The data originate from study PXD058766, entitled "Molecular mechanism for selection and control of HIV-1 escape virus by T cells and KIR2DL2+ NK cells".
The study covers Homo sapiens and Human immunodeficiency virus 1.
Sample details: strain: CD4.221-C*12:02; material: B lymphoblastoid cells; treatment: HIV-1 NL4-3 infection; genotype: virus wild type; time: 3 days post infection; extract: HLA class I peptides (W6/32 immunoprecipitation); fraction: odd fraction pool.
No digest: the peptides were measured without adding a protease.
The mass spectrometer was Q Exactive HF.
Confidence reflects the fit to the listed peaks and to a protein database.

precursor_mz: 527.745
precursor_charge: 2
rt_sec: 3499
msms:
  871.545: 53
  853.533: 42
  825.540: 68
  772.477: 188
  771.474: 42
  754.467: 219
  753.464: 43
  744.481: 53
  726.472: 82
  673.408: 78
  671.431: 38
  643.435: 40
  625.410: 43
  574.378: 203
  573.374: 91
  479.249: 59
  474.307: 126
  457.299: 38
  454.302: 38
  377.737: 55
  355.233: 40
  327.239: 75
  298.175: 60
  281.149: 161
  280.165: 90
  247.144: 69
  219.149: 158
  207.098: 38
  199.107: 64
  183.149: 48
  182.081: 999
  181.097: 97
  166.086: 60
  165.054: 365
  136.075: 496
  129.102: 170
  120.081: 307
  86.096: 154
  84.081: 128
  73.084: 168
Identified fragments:
* 166.086 = y1 +F
* 120.081 = immonium F
Ranking:
1. AVRDMMANF	60%
Precursor neutral mass: 1053.475 Da